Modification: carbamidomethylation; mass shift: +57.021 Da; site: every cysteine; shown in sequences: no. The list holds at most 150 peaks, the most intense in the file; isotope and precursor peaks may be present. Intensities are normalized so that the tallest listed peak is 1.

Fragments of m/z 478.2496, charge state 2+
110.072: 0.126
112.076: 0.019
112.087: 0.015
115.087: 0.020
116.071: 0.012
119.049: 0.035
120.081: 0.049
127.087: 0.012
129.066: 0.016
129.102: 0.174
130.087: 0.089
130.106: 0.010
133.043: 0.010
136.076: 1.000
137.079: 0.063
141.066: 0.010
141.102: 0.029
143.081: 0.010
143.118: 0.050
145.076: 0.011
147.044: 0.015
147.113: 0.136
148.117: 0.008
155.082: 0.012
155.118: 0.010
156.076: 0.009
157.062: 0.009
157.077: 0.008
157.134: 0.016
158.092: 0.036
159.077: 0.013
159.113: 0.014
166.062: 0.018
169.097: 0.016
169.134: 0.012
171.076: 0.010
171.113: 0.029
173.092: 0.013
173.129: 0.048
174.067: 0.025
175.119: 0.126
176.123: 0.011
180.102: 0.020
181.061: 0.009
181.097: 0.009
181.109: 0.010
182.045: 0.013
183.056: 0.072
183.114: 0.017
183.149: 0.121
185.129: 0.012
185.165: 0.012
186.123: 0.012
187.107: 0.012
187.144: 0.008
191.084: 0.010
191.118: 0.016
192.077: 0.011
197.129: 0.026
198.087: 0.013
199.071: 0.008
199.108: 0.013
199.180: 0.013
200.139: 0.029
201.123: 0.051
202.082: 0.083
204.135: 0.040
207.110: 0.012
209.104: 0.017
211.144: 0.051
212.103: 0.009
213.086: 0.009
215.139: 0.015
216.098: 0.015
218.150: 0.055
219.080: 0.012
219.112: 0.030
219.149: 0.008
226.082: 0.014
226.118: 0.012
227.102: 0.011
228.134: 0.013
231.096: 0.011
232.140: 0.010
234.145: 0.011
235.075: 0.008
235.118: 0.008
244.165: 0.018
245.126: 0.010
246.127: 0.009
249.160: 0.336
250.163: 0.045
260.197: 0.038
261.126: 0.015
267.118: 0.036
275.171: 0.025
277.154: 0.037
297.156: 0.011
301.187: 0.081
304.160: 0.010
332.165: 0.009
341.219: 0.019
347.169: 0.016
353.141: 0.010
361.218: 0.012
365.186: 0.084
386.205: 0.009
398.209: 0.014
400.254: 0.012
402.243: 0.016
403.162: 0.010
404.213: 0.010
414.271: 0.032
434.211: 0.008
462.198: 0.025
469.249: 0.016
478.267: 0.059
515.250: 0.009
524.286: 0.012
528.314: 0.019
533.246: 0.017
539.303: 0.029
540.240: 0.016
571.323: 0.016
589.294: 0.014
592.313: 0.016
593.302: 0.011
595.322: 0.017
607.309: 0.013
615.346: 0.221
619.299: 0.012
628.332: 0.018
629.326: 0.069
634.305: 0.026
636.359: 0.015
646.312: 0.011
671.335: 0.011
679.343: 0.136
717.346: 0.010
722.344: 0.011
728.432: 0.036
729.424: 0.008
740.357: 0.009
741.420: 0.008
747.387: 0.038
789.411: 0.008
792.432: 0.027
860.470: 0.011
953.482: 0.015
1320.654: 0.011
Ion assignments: y1-18 = 129.102 | y1-17 = 130.087 | y1-18 isotope = 130.106 | imm. Y = 136.076 | imm. Y isotope = 137.079 | y1 = 147.113 | y1 isotope = 148.117 | int M(ox)A-28 = 191.084 | y2-18 = 200.139 | y2-17 = 201.123 | int SN = 202.082 | y2 = 218.150 | int M(ox)A = 219.080 | int NI = 228.134 | a2 = 249.160 | a2 isotope = 250.163 | int IM(ox) = 261.126 | b2 = 277.154 | y3-64 = 301.187 | int IM(ox)A = 332.165 | y3 = 365.186 | y4-64 = 414.271 | int SNIM(ox) = 462.198 | prec-18(2+) = 469.249 | y5-64 = 528.314 | y5 = 592.313 | y6-64 = 615.346 | y6 = 679.343 | y7-64 = 728.432 | y7 = 792.432
Proposed sequence: YLSNIM(ox)AK
ID confidence: 99%
Monoisotopic mass: 954.4845 Da | Explained intensity: 55%

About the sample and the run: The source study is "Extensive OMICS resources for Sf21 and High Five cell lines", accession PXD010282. Species in the dataset: Spodoptera frugiperda and Trichoplusia ni. Sample details: strain: Sf21; material: cells; extract: tryptic peptides, high pH reversed-phase prefractionated; method: MaxQuant Andromeda peak list, HCD FTMS. Digestion enzyme: trypsin. The peak lists were processed by MaxQuant, which moves fragments of known charge to their 1+ m/z.